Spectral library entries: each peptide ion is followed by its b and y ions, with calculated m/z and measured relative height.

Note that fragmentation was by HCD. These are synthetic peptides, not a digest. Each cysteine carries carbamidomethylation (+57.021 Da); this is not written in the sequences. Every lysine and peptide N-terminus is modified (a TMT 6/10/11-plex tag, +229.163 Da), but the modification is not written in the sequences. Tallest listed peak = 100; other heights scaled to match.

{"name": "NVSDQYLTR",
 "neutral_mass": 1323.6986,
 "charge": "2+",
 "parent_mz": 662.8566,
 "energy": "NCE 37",
 "Mz": [175.119, 276.167, 344.213, 389.251, 443.282, 530.314, 552.314, 645.341, 680.373, 773.399, 795.400, 882.432, 936.462, 981.500, 1049.547],
 "int": [49, 8, 41, 5, 22, 16, 8, 92, 100, 81, 8, 22, 46, 19, 14],
 "label": ["y1", "y2", "b1", "y3", "b2", "b3", "y4", "b4", "y5", "b5", "y6", "y7", "b6", "y8", "b7"]}

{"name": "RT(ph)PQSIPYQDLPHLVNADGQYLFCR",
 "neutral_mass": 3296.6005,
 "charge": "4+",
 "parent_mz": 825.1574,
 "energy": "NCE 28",
 "Mz": [175.119, 284.146, 335.150, 396.702, 440.218, 482.218, 496.760, 567.285, 595.302, 614.975, 626.818, 652.670, 685.692, 690.847, 723.707, 747.386, 748.361, 758.365, 769.372, 785.728, 796.886, 804.903, 845.412, 847.421, 853.429, 886.424, 901.954, 921.959, 943.445, 992.513, 1058.472, 1129.510, 1243.552, 1342.621, 1455.705, 1456.676, 1689.817],
 "int": [9, 72, 9, 41, 14, 19, 21, 16, 16, 91, 10, 59, 31, 6, 16, 12, 100, 14, 4, 17, 24, 51, 23, 10, 5, 4, 17, 6, 37, 5, 22, 17, 38, 25, 13, 16, 7],
 "label": ["y1", "b2^2", "y2", "b4^2", "b5^2", "y3", "b6^2", "b2", "y4", "b13^3", "b8^2", "b14^3", "b15^3", "b9^2", "b16^3", "b17^3", "b10^2", "y5", "y19^3", "b18^3", "y13^2", "b11^2", "y14^2", "b20^3", "b12^2", "y6", "y15^2", "b13^2", "y7", "b6", "y8", "y9", "y10", "y11", "y12", "y24^2", "y14"]}

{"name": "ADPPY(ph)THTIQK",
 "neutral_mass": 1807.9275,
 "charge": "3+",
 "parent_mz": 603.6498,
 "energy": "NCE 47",
 "Mz": [301.207, 376.276, 416.234, 504.334, 513.287, 610.340, 617.418, 718.466, 853.369, 855.525, 954.417],
 "int": [13, 19, 100, 20, 21, 1, 11, 9, 2, 1, 1],
 "label": ["b1", "y1", "b2", "y2", "b3", "b4", "y3", "y4", "b5", "y5", "b6"]}

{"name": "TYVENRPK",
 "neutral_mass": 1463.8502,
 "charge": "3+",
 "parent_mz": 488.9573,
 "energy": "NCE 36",
 "Mz": [237.168, 331.218, 372.240, 376.276, 473.328, 486.295, 494.281, 496.772, 545.298, 567.827, 593.350, 722.392, 836.435],
 "int": [15, 12, 97, 26, 100, 3, 38, 26, 4, 19, 35, 52, 11],
 "label": ["y2^2", "b1", "y4^2", "y1", "y2", "y6^2", "b2", "b6^2", "b7^2", "y7^2", "b3", "b4", "b5"]}